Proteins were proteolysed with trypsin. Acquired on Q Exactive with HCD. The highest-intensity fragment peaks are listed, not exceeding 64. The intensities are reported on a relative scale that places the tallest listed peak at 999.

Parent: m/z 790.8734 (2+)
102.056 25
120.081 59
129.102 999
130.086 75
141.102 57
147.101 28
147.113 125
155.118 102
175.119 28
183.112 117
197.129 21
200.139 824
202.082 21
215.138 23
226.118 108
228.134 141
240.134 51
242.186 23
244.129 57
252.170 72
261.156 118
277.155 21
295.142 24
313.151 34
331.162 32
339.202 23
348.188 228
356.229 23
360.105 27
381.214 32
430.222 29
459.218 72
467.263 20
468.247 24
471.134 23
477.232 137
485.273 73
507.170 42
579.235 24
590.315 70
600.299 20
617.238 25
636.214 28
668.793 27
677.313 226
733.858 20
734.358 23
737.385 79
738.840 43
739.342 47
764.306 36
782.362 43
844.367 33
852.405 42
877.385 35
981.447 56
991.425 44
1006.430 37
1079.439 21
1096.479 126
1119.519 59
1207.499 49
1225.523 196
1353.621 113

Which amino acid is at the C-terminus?
The residue is lysine (K).

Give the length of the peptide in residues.
Length: 13 residues.

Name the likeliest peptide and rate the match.
  NIKEDEDFIESNK	99%

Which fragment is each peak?
Imm-E: 102.056
Imm-F: 120.081
y1-18: 129.102
y1-17: 130.086
y1: 147.113
a2: 200.139
int SN: 202.082
b2: 228.134
int IK: 242.186
y2-17: 244.129
y2: 261.156
y3-17: 331.162
b3-17: 339.202
y3: 348.188
b3: 356.229
int DED: 360.105
y4-18: 459.218
b4-18: 467.263
b4-17: 468.247
y4: 477.232
b4: 485.273
int DEDF: 507.170
y5: 590.315
b5: 600.299
y11-17(2+): 668.793
y11(2+): 677.313
y12(2+): 733.858
y12(2+) M+1: 734.358
y6: 737.385
precursor-17(2+): 782.362
b7: 844.367
y7: 852.405
y8: 981.447
y9: 1096.479
y10: 1225.523
y11: 1353.621

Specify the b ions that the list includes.
b2, b3, b4, b5 and b7.

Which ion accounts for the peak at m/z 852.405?
The peak at m/z 852.405 is y7: the last 7 residues (DFIESNK), charge 1+.